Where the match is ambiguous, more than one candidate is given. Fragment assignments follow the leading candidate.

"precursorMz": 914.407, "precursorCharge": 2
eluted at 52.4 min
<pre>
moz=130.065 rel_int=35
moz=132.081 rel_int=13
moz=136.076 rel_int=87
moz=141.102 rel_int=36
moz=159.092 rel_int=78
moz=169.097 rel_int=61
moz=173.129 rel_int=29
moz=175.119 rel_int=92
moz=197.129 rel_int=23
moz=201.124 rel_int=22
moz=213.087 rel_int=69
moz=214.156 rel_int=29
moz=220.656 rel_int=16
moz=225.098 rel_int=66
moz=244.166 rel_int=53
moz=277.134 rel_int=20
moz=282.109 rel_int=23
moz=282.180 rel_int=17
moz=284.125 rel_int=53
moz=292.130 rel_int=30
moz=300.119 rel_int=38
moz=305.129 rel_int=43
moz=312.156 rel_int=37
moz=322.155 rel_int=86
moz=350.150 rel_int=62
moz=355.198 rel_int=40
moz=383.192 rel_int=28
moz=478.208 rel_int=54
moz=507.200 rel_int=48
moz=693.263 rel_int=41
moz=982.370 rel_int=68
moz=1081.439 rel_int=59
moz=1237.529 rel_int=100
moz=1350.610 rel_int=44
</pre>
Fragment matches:
- y1+, 175.119
- y4+, 507.200
- y6+, 693.263
- y8+, 982.370
- y9+, 1081.439
- y11+, 1237.529
- y12+, 1350.610
- b2+, 350.150
- b3+, 478.208
- a2+, 322.155
- internal YQ, 292.130
- imm(Y), 136.076
- imm(W), 159.092
Candidate: WYQIGVVSW[Oxidation]GEGC[Carbamidomethyl]DR (75%)
Precursor neutral mass: 1826.799 Da

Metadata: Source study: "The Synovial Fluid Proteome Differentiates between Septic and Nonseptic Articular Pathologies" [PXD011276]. Origin (species): Equus caballus. The study profiles the equine synovial fluid proteome to find protein markers that separate septic from non-septic joint disease, and osteoarthritis from osteochondrosis. Synovial fluid from clinically diagnosed horses and from healthy abattoir joints was compared by label-free quantitative proteomics. The runs here cover the healthy, osteoarthritis and osteochondrosis groups. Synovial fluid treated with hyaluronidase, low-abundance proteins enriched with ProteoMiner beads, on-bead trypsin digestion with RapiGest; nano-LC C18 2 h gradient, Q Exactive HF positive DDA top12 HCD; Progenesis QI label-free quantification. Enzymatic digestion was performed using trypsin.